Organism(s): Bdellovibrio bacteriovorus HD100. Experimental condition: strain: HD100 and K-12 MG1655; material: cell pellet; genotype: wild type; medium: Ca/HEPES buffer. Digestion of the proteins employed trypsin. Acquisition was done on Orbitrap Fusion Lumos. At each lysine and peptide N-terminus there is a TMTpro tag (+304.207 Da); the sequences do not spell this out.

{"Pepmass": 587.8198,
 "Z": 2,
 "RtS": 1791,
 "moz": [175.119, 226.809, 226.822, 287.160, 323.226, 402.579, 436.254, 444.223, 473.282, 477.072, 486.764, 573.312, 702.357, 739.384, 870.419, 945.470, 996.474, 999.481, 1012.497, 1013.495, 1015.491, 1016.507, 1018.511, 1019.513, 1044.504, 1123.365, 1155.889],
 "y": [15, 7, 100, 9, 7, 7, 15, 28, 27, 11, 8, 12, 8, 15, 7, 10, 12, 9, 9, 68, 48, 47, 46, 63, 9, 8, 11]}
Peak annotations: 175.119 [y1 +R] | 473.282 [y4 +GQI] | 739.384 [y6 +HE] | 436.254 [b1 +M] | 573.312 [b2 +H] | 702.357 [b3 +E] | 444.223 [b5++ +GQ] | 870.419 [b5-NH3]
Match: MHEGQIR
Assignment confidence: 60%
Other candidates: MHEGQLR (prob. 35%)
The sequence fits with Ile and with Leu.